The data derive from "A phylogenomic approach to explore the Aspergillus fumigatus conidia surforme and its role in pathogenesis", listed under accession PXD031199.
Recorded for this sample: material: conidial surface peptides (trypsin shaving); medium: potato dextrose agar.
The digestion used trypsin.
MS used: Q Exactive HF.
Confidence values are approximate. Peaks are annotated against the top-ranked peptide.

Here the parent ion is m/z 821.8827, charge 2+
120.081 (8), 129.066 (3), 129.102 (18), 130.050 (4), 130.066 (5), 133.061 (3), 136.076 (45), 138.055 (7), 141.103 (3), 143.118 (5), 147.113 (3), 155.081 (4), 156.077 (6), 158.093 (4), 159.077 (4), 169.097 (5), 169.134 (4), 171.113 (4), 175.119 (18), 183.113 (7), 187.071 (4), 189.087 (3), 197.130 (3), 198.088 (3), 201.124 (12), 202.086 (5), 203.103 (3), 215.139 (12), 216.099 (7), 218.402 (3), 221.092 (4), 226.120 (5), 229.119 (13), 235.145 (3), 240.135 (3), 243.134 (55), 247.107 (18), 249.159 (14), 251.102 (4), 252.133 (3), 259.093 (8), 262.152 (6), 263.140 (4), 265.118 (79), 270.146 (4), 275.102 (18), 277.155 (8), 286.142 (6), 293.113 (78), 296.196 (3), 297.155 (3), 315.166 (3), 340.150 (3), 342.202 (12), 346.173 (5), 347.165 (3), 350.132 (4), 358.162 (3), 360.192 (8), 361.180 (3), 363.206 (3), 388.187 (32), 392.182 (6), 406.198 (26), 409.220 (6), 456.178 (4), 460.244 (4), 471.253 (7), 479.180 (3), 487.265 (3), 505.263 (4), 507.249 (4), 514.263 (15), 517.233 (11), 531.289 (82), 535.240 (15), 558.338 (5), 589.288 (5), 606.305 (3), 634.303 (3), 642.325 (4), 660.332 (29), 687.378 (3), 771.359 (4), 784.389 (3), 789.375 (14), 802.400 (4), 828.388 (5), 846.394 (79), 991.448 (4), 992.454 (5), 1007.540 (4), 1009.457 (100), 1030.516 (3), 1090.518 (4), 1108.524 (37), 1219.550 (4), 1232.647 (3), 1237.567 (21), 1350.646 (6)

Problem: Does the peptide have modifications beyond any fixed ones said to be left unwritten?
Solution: The answer is no.

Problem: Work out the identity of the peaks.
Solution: 175.119 = y1 +R, 262.152 = y2 +S, 531.289 = y5 +PAT, 660.332 = y6 +E, 789.375 = y7 +E, 846.394 = y8 +G, 1009.457 = y9 +Y, 1108.524 = y10 +V, 1237.567 = y11 +E, 1350.646 = y12 +L, 293.113 = b2 +EY, 406.198 = b3 +L, 535.240 = b4 +E, 634.303 = b5 +V, 158.093 = y1-NH3, 346.173 = y3-NH3, 514.263 = y5-NH3, 642.325 = y6-H2O, 771.359 = y7-H2O, 828.388 = y8-H2O, 991.448 = y9-H2O, 1090.518 = y10-H2O, 1219.550 = y11-H2O, 275.102 = b2-H2O, 388.187 = b3-H2O, 517.233 = b4-H2O, 265.118 = a2, 141.103 = internal PA-CO, 159.077 = internal GE-CO, 169.097 = internal PA, 187.071 = internal GE, 189.087 = internal TS, 201.124 = internal EV-CO, 215.139 = internal LE-CO, 221.092 = internal YG, 229.119 = internal EV, 235.145 = internal VY-CO, 243.134 = internal LE, 249.159 = internal YL-CO, 252.133 = internal PAT-H2O, 259.093 = internal EE, 263.140 = internal VY, 270.146 = internal PAT, 277.155 = internal YL, 342.202 = internal LEV, 350.132 = internal YGE, 392.182 = internal EVY, 479.180 = internal YGEE, 505.263 = internal YLEV, 136.076 = imm. Y, 992.454 = y9-H2O M+1

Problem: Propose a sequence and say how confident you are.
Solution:
* EYLEVYGEEPATSR 99%

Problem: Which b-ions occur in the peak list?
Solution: b2, b3, b4 and b5.

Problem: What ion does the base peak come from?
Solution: The peak at m/z 1009.457 is y9: the last 9 residues (YGEEPATSR), charge 1+.

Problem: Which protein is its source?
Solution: Transcription factor A, mitochondrial (ALT_8241, A0AAN4PQI5, Aspergillus lentulus), residues 303 to 316.